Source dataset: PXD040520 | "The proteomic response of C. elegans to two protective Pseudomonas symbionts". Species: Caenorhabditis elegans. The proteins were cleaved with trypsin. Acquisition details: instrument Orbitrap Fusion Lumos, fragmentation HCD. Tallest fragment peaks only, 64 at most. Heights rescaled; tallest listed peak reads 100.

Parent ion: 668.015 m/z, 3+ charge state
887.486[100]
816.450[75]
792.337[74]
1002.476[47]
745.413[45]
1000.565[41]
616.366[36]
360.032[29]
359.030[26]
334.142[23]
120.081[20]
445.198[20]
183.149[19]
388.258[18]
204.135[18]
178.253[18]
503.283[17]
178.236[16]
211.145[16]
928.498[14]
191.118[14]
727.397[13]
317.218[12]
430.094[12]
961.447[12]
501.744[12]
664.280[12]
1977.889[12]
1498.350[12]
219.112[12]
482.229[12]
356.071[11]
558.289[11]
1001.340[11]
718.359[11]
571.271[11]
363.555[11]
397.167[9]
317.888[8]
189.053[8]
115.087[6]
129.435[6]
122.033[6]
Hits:
- TLHKYPFILPHQQVDK and a potassium ion in place of a proton (+37.956 Da), position not fixed by the fragments	40%
Precursor neutral mass: 2001.023 Da
What each peak is:
120.081,Imm-F
445.198,y7^2
501.744,y8^2
558.289,y9^2
792.337,y6
887.486,b7
1000.565,b8
1002.476,y8